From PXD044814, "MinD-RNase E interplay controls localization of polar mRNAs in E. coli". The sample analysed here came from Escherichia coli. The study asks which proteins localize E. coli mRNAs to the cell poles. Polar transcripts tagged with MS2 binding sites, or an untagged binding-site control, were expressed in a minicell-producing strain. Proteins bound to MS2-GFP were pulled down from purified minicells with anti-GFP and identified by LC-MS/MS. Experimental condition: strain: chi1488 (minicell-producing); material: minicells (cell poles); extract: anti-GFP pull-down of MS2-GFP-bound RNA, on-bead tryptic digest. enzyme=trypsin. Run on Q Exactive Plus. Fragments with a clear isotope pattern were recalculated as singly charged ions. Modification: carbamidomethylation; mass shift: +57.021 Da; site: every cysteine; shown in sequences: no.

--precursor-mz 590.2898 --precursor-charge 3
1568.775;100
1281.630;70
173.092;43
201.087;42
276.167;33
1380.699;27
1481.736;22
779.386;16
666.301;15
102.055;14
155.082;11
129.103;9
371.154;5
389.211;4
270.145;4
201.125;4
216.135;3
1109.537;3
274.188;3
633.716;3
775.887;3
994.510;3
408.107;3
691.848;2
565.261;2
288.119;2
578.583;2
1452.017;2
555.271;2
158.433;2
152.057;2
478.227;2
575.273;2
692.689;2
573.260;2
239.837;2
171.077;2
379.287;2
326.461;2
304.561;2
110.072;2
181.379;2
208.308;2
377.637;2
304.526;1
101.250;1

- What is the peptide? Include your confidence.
  AESTVTADSKLTSSDTR
How sure: very strong
Other candidates: none

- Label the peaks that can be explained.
  imm E at 102.055 | a2 at 173.092 | b2 at 201.087 | internal-TV at 201.125 | internal-SK at 216.135 | y2 at 276.167 | b3 at 288.119 | b4-H2O at 371.154 | y4 at 478.227 | y10^2 at 555.271 | y5 at 565.261 | y6 at 666.301 | y15-H2O^2 at 775.887 | y7 at 779.386 | y9 at 994.510 | y10 at 1109.537 | y12 at 1281.630 | y13 at 1380.699 | y14 at 1481.736 | y15 at 1568.775

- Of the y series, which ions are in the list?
  y2, y4, y5, y6, y7, y9, y10, y12, y13, y14 and y15.

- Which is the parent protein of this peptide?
  Alpha-ketoglutarate permease (kgtP, P0AEX3), residues 2 to 18.